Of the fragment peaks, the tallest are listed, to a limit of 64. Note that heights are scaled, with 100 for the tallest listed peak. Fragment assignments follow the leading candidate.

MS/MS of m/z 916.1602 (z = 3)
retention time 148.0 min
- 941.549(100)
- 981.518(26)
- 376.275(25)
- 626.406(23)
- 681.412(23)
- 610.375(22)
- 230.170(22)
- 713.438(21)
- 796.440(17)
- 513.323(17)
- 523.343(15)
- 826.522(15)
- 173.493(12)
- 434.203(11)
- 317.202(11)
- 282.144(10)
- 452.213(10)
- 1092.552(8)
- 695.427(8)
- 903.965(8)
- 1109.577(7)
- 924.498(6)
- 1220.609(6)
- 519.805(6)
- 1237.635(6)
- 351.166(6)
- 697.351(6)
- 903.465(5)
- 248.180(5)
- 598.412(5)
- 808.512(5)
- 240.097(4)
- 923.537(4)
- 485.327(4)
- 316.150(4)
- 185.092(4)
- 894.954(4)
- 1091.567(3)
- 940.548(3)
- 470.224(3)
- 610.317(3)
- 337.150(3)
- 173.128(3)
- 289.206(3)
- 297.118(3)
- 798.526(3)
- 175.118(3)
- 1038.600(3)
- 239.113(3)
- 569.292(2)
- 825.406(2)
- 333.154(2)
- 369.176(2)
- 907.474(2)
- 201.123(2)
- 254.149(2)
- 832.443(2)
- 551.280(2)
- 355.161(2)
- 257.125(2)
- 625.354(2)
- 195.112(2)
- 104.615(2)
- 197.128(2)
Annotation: 173.128 [internal IS-28], 185.092 [internal PS], 195.112 [internal PP], 197.128 [internal PV], 201.123 [internal IS], 230.170 [tag ion], 257.125 [internal QQ], 282.144 [internal PPS], 289.206 [a1], 316.150 [internal SID], 317.202 [b1], 369.176 [internal PPSS], 376.275 [y1], 470.224 [internal PPSST], 485.327 [a3], 513.323 [b3], 523.343 [y2], 569.292 [internal PPSSTV], 598.412 [a4], 610.317 [y9-18^2], 610.375 [y3], 625.354 [internal PVISID], 626.406 [b4], 681.412 [y4], 695.427 [b5-18], 713.438 [b5], 796.440 [y5], 798.526 [a6], 808.512 [b6-18], 826.522 [b6], 894.954 [y15-17^2], 903.465 [y15^2], 903.965 [y15^2+i], 907.474 [y6-17], 923.537 [b7-18], 924.498 [y6], 941.549 [b7], 981.518 [y7], 1038.600 [b8], 1091.567 [y8-18], 1092.552 [y8-17], 1109.577 [y8], 1220.609 [y9-17], 1237.635 [y9]
Top hit: [+229.1629]-SPVISIDPPSSTVQQGQDASFK[+229.1629] (prob. 99%)
Modified residues: a TMT 6/10/11-plex tag on the N-terminus and a TMT 6/10/11-plex tag on K22 | Elemental formula: C115[13C]8H198N28[15N]2O40 | Theoretical neutral mass: 2745.4591 Da | Error: -0.1 ppm | Matched intensity: 84% | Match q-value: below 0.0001 | Observed mass: 2745.459 Da

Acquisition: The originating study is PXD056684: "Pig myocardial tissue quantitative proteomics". Species of origin: Sus scrofa domesticus. Experimental condition: strain: Large White; material: myocardial tissue. Protease: trypsin. Fragmentation by HCD; spectra measured on Orbitrap Fusion.